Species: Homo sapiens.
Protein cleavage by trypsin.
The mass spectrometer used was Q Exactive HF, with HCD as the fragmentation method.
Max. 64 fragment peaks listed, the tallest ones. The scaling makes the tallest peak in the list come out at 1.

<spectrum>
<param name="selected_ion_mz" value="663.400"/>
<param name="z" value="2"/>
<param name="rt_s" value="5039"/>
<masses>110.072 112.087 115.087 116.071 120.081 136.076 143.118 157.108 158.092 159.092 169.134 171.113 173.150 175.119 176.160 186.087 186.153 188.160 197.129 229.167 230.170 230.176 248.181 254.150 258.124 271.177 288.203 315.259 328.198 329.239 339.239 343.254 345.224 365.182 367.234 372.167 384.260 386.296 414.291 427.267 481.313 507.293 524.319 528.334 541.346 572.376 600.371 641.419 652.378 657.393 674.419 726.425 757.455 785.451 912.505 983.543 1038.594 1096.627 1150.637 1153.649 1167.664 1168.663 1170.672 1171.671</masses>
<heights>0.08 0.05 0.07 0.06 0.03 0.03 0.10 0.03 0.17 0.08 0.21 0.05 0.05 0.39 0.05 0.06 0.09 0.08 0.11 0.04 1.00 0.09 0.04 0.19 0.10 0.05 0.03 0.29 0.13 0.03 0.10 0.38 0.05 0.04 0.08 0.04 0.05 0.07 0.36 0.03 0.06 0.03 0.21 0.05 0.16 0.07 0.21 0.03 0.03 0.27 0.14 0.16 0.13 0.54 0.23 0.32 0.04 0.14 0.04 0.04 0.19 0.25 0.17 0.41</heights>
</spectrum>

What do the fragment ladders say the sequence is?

Neutral precursor mass: 1324.785 Da, from m/z 663.400 at charge 2+.

y ions, from the C-terminus, starting at water plus a proton (19.018):
y1 175.119: +156.101 = R
y2 288.203: +113.084 = L/I
y3 345.224: +57.021 = G
y5 541.346: +196.122 = a gap consistent with P + V
y7 726.425: +185.079 = a gap consistent with A + N, or G + Q
y8 912.505: +186.080 = W
y9 983.543: +71.038 = A
Last y ion to MH+: 342.25 = L/I with the terminal +229.16

For the b series, read from the N-terminus and start from a proton (1.007):
b1 343.254: +342.247 = L/I with the terminal +229.16
b2 414.291: +71.037 = A
b3 600.371: +186.080 = W
b4 657.393: +57.022 = G
b5 785.451: +128.058 = Q
b ion 1038.594: +253.143 = a gap consistent with P + R
Subtracting water and the last b ion from MH+: 269.19 = a gap consistent with L/I + R

Result: (tmt)-LAWGQ[gap 196.122]GLR, incomplete where a mass is shown. Each L may be isoleucine.

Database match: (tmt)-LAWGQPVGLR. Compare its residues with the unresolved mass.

Gap 196.122 -> PV (196.121)
Peptide mass: 1324.782 Da (calculated).

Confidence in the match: 99%
Fragment ions: {"whole tag": 230.170, "b5": 785.451, "y1": 175.119, "b1": 343.254, "b2": 414.291, "y9": 983.543, "a1": 315.259, "b4": 657.393, "y8": 912.505, "int PV-CO": 169.134, "b3": 600.371, "y5-NH3": 524.319, "int PVG": 254.150, "y1-NH3": 158.092, "y5": 541.346, "y7": 726.425, "y3-NH3": 328.198, "a5": 757.455, "int PV": 197.129, "int GL-CO": 143.118, "int AW": 258.124, "int PVGL": 367.234, "imm. W": 159.092, "a2": 386.296, "a3": 572.376, "int GQ": 186.087, "y5++": 271.177, "int GL": 171.113, "imm. R-NH3": 112.087, "y3": 345.224, "b8": 1038.594, "int WGQ": 372.167, "y4-NH3": 427.267, "y1-H2O": 157.108, "y6-NH3": 652.378, "y2": 288.203}